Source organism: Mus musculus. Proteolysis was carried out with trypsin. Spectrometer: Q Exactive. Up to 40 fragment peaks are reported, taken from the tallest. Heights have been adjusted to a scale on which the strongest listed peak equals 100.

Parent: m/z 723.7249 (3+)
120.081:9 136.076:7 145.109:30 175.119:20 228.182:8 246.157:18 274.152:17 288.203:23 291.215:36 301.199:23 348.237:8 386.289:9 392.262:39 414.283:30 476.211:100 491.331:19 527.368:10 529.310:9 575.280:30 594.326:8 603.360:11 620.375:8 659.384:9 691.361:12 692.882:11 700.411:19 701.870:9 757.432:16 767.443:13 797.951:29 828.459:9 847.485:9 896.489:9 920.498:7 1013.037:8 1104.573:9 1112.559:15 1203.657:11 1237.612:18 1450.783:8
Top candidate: (itraq4)-ESDVPLK(itraq4)SEEFEVTK(itraq4) - confident, 99%
Modifications: an iTRAQ 4-plex tag on the N-terminus, an iTRAQ 4-plex tag on K7 and an iTRAQ 4-plex tag on K15
Formula: C88[13C]9H157N20[15N]3O32
Mass error: -2.3 ppm
Explained intensity: 62%
Backbone bonds with an ion: 11 of 14
From protein: Myeloid-derived growth factor (Mydgf, Q9CPT4)
Taxon: Mus musculus
Observed mass: 2168.153 Da
Stretches of unproven order: S2-D3, P5-L6, S8-E9
Peak annotations:
| m/z | ion |
|---|---|
| 120.081 | F immonium |
| 145.109 | intact tag |
| 246.157 | a(1) |
| 274.152 | b(1) |
| 291.215 | y(1) |
| 386.289 | int LK(itraq4) |
| 392.262 | y(2) |
| 476.211 | b(3) |
| 491.331 | y(3) |
| 529.310 | b(7)^2 |
| 575.280 | b(4) |
| 620.375 | y(4) |
| 692.882 | y(9)^2 |
| 701.870 | b(10)^2 |
| 767.443 | y(5) |
| 797.951 | y(11)^2 |
| 828.459 | int PLK(itraq4)SEE |
| 847.485 | y(12)^2 |
| 896.489 | y(6) |
| 1112.559 | y(8) |